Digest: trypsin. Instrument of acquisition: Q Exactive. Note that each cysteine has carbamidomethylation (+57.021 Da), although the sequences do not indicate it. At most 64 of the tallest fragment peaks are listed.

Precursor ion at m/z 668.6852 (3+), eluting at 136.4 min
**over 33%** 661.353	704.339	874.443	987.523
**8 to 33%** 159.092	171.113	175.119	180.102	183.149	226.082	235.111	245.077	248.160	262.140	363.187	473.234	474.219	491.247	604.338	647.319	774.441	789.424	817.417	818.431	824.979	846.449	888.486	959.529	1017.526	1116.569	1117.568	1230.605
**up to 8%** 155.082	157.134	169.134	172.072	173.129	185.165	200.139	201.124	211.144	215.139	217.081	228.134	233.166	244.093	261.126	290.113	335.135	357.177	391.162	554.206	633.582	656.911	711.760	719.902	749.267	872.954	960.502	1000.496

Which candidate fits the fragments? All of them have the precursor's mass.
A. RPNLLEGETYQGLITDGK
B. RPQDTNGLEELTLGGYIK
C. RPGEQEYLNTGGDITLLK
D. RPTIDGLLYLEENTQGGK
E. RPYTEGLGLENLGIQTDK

E, which is RPYTEGLGLENLGIQTDK.

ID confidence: secure
Peak assignments:
874.443,b8
661.353,y6
704.339,b6
987.523,b9
888.486,y8
1230.605,b11
817.417,b7
363.187,y3
1017.526,y9
1117.568,b10 iso1
959.529,a9
171.113,internal GL
1116.569,b10
491.247,y4
473.234,y4-H2O
846.449,a8
774.441,y7
474.219,y4-NH3
262.140,y2
647.319,b5
226.082,internal EN-H2O
604.338,y5
789.424,a7
200.139,internal NL-CO
1000.496,y9-NH3
228.134,internal NL
217.081,internal TD
357.177,internal LEN
261.126,internal PY
244.093,internal EN